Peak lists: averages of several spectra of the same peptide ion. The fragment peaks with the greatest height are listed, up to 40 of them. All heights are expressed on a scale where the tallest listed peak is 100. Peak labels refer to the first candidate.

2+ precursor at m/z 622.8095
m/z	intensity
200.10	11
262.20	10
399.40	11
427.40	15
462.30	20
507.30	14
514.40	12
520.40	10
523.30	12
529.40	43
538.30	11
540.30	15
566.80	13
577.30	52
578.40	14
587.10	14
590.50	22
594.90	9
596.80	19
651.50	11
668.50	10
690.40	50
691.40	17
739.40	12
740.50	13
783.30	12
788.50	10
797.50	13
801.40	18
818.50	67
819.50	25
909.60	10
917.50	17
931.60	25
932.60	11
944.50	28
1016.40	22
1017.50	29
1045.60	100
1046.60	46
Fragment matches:
1045.60,y9
818.50,y7
577.30,y5
690.40,y6
1046.60,y9 M+1
819.50,y7 M+1
931.60,y8
462.30,y4
801.40,y7-NH3
691.40,y6 M+1
427.40,b4
578.40,y5 M+1
523.30,y9++
399.40,a4
538.30,b5-NH3
200.10,b2
932.60,y8 M+1
651.50,b6-NH3
668.50,b6
262.20,y2
Rank 1: AQNLQLDAEDK (prob. 0.99)
Mods: none; Molecular formula: C51H85N15O21; Calculated mass: 1243.6044 Da; Share of listed intensity explained: 61%; Bonds covered: 7 of 10; From protein: Methylglyoxal reductase DkgB (dkgB, P30863); Species: Escherichia coli

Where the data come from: The sample was obtained from Escherichia coli. Fragment ions were generated by CID. Low-resolution MS/MS; allow 0.5 m/z on fragment masses.